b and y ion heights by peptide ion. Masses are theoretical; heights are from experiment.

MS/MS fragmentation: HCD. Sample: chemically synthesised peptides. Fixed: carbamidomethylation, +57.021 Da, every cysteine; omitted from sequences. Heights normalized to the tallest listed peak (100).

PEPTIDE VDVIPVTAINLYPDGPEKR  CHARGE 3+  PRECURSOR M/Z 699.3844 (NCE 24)
175.119 2 = y1
215.103 8 = b2
303.214 1 = y2
314.171 37 = b3
399.709 1 = y7++
427.255 8 = b4
586.331 5 = y5
737.388 5 = y13++
786.923 3 = y14++
798.410 7 = y7
835.449 100 = y15++
891.991 9 = y16++
941.525 7 = y17++
961.474 2 = y8
999.039 3 = y18++
1074.558 2 = y9
1188.601 2 = y10

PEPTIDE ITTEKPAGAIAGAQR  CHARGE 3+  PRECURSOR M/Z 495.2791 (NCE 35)
175.119 13 = y1
215.139 13 = b2
251.640 3 = y5++
303.178 4 = y2
374.215 9 = y3
431.236 67 = y4
456.257 9 = y10++
502.273 88 = y5
520.304 14 = y11++
573.324 2 = b5
615.357 14 = y6
635.349 7 = y13++
670.377 3 = b6
685.873 11 = y14++
686.394 11 = y7
743.416 13 = y8
798.436 2 = b8
814.453 10 = y9
869.473 25 = b9
911.506 100 = y10
982.557 2 = b10
1039.601 3 = y11

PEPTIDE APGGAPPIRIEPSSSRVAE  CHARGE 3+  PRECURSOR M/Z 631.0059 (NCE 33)
148.060 7 = y1
169.097 24 = b2
219.098 2 = y2
226.119 2 = b3
283.140 12 = b4
416.712 4 = y8++
615.826 1 = y11++
648.331 3 = y6
672.367 2 = y12++
720.894 42 = y13++
735.363 2 = y7
804.939 3 = y15++
832.416 18 = y8
861.960 100 = y17++
930.552 4 = b10
961.458 2 = y9
1074.543 2 = y10

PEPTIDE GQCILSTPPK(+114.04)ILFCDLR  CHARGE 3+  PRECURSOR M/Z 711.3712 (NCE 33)
175.119 4 = y1
186.087 12 = b2
288.203 9 = y2
346.118 17 = b3
459.202 3 = b4
563.261 5 = y4
572.286 3 = b5
589.821 2 = y8++
638.348 18 = y9++
655.350 2 = b11++
686.874 100 = y10++
710.329 14 = y5
737.398 4 = y11++
823.413 16 = y6
837.456 3 = y13++
936.497 12 = y7
1178.635 3 = y8
1275.688 8 = y9
1372.741 14 = y10
1473.788 1 = y11

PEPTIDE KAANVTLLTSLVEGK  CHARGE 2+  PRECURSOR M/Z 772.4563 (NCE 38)
147.113 27 = y1
200.139 12 = b2
204.134 100 = y2
271.176 25 = b3
333.177 59 = y3
367.208 3 = y7++
385.219 11 = b4
406.255 7 = b8++
432.245 45 = y4
456.779 3 = b9++
480.292 9 = y9++
484.288 25 = b5
545.329 16 = y5
580.350 3 = y11++
585.336 12 = b6
632.361 23 = y6
698.420 36 = b7
733.409 31 = y7
811.504 20 = b8
846.493 20 = y8
912.551 7 = b9
959.577 11 = y9
999.583 13 = b10
1060.625 23 = y10
1112.667 8 = b11
1159.693 5 = y11
1211.736 3 = b12
1273.736 3 = y12
1344.773 3 = y13
1415.810 3 = y14

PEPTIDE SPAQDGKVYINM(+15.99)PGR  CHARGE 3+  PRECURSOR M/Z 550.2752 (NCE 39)
175.119 51 = y1
185.092 85 = b2
232.140 7 = y2
256.129 34 = b3
329.193 100 = y3
384.188 12 = b4
476.229 27 = y4
483.247 10 = y8++
499.215 10 = b5
556.236 5 = b6
590.271 66 = y5
633.319 7 = y11++
684.331 15 = b7
703.356 41 = y6
732.867 7 = y13++
783.400 15 = b8
866.419 68 = y7
946.463 7 = b9
965.487 27 = y8
1150.604 5 = y10
1265.631 5 = y11

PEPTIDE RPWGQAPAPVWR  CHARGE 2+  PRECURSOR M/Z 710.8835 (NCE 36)
175.119 100 = y1
254.161 6 = b2
348.682 3 = b6++
361.198 11 = y2
397.209 11 = b7++
432.727 11 = b8++
481.254 11 = b9++
557.319 14 = y4
623.828 6 = b11++
625.320 11 = b5
632.833 9 = y11++
696.358 26 = b6
725.409 43 = y6
796.446 23 = y7
864.448 83 = b8
924.505 9 = y8
981.526 43 = y9
1060.569 43 = b10
1167.606 26 = y10
1246.648 17 = b11
1264.659 63 = y11

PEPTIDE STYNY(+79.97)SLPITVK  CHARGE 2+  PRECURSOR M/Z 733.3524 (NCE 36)
147.113 23 = y1
189.087 11 = b2
246.181 13 = y2
347.229 43 = y3
352.150 2 = b3
460.313 5 = y4
466.193 2 = b4
557.366 100 = y5
557.781 4 = y9++
639.312 3 = y10++
670.450 12 = y6
709.223 3 = b5
757.482 22 = y7
1000.511 17 = y8
1114.554 15 = y9
1277.618 3 = y10

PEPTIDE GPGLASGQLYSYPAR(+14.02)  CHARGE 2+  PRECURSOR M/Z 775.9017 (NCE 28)
155.081 7 = b2
189.135 8 = y1
212.103 24 = b3
325.187 19 = b4
357.224 31 = y3
396.224 24 = b5
483.256 8 = b6
520.288 15 = y4
540.278 5 = b7
607.320 32 = y5
668.336 8 = b8
747.391 11 = y14++
770.383 55 = y6
781.420 6 = b9
883.467 38 = y7
944.484 5 = b10
1011.526 19 = y8
1031.516 2 = b11
1068.547 52 = y9
1155.579 100 = y10
1194.579 3 = b12
1226.616 91 = y11
1339.700 3 = y12
1396.722 13 = y13

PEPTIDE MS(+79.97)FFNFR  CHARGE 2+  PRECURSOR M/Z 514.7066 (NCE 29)
175.119 11 = y1
292.153 5 = y4++
299.046 15 = b2
322.187 15 = y2
365.687 3 = y5++
436.230 55 = y3
583.299 100 = y4
730.367 53 = y5
897.365 24 = y6